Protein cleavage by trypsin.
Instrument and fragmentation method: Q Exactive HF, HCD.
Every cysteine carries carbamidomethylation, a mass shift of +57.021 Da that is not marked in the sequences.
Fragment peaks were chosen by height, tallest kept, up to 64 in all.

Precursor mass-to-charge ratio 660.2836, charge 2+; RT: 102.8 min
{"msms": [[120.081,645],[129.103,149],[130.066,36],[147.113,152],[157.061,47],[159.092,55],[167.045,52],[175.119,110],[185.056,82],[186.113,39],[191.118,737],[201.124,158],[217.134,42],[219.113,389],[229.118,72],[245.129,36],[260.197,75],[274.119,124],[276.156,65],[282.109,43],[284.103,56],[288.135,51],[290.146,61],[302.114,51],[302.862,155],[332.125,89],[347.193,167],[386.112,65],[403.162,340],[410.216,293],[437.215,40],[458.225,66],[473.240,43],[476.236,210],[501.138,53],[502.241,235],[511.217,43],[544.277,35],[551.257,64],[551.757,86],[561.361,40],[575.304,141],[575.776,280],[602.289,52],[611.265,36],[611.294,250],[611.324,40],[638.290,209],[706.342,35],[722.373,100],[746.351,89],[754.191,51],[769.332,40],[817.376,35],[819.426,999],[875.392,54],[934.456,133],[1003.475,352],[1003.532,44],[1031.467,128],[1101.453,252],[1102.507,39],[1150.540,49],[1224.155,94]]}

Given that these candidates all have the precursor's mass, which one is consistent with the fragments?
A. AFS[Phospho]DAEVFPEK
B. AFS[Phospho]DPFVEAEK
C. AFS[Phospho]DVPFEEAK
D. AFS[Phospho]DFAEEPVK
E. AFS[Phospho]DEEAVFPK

B.

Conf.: almost certain, 99%
Peaks accounted for:
- 120.081: immonium F
- 129.103: y1-H2O+
- 147.113: y1+
- 191.118: a2+
- 201.124: VE-CO internal
- 217.134: PF-CO internal
- 219.113: b2+
- 229.118: VE internal
- 245.129: PF internal
- 276.156: y2+
- 288.135: b3-H3PO4+
- 347.193: y3+
- 386.112: b3+
- 403.162: b4-H3PO4+
- 410.216: y7++
- 458.225: y4-H2O+
- 473.240: PFVE internal
- 476.236: y4+
- 501.138: b4+
- 502.241: y9-H3PO4++
- 544.277: PFVEA internal
- 575.304: y5+
- 575.776: y10-H3PO4++
- 611.294: precursor-H3PO4++
- 722.373: y6+
- 746.351: b7-H3PO4+
- 819.426: y7+
- 875.392: b8-H3PO4+
- 934.456: y8+
- 1003.475: y9-H3PO4+
- 1101.453: y9+
- 1150.540: y10-H3PO4+